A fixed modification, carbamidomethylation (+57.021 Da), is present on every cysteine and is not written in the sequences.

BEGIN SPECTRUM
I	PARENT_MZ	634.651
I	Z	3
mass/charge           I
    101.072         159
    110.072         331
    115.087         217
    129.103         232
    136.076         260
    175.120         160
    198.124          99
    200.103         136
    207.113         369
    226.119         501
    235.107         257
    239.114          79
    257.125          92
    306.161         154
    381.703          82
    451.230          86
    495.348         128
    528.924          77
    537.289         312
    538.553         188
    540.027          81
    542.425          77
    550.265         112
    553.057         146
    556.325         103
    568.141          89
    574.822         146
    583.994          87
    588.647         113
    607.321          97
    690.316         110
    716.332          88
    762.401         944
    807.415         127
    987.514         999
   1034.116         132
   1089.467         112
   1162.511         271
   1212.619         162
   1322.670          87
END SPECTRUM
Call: AYAQQQPQPQPQPHQR (90%)
Theoretical neutral mass: 1900.9292 Da
Bonds covered: 6 of 15
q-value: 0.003
Source protein: poly(A)-specific ribonuclease (Tb06.3D8.300, Q583U3)
Termini: one end was not made by the enzyme
Interpreted peaks:
mz,ion
101.072,immonium Q
110.072,immonium H
136.076,immonium Y
175.120,y1
198.124,int(QP-CO)
200.103,int(AQ)
207.113,a2
226.119,int(QP)
235.107,b2
257.125,int(QQ)
381.703,y6^2
451.230,int(QPQP)
537.289,y4
690.316,b6
762.401,y6
987.514,y8
1212.619,y10

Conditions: Species sampled: Trypanosoma brucei. Conditions of this sample: material: cells; time: bloodstream form. The enzyme used for digestion was trypsin. What were the spectra measured on? Q Exactive. Fragment m/z values are singly charged equivalents where a charge could be assigned, and as recorded otherwise.